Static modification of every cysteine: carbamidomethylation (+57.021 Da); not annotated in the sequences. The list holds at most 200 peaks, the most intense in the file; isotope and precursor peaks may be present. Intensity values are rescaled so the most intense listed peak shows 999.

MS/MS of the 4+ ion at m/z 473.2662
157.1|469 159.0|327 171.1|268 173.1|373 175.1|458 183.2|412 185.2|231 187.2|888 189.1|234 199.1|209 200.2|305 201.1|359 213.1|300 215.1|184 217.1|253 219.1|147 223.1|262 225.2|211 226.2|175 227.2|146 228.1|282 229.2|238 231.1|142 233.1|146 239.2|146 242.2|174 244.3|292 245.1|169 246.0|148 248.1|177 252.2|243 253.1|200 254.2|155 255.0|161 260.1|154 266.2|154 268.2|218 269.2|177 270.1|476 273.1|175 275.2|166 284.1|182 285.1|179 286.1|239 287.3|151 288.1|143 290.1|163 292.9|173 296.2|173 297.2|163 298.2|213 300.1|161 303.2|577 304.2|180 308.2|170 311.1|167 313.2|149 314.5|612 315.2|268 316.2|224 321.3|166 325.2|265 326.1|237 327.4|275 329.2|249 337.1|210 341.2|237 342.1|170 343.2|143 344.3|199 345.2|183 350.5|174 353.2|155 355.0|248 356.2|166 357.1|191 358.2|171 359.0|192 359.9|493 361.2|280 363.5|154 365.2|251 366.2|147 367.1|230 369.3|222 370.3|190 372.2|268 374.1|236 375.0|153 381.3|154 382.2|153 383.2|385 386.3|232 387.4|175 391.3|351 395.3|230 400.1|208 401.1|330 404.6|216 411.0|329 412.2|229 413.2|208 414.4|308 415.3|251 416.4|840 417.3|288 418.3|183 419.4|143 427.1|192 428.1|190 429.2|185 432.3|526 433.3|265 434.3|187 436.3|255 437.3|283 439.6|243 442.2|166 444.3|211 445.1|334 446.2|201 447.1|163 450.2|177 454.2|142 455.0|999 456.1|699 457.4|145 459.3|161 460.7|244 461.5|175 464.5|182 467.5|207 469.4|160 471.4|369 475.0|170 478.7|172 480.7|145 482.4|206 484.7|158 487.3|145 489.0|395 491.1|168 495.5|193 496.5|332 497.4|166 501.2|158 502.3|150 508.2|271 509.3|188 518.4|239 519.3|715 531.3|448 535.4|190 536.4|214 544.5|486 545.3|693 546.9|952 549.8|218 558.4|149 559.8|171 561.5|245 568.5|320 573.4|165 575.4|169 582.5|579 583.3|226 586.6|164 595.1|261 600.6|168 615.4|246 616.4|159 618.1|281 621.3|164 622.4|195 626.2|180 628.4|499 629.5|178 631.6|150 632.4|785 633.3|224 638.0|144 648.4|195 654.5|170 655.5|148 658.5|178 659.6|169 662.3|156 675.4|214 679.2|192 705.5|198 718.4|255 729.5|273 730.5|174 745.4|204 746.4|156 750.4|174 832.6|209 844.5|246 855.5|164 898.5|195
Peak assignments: y3 303.2, y4 416.4, y5 531.3, y6 628.4, y9 855.5, y14(3+) 445.1, b2 173.1, b4 414.4, b7 615.4, b10 898.5, b12(2+) 546.9, y4+i 417.3, y6+i 629.5
Proposed sequence: GDLKGSGLGLHGAVPDIGVK
Chance of being right: 99%
PTMs: none | Elemental formula: C83H140N24O26 | Bond coverage: 11 of 19 | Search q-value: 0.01 | Taxon: Mus musculus | Neutral mass: 1889.036 Da | Order not fixed by the main ion series: G1-D2, L3-K4, G5-S6, L8-L10, A13-V14, G18-K20

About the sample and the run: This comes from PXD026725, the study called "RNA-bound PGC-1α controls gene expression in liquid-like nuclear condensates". Species: Mus musculus. Proteolytic enzyme: trypsin. MS2 resolution: low (0.5 m/z tolerance).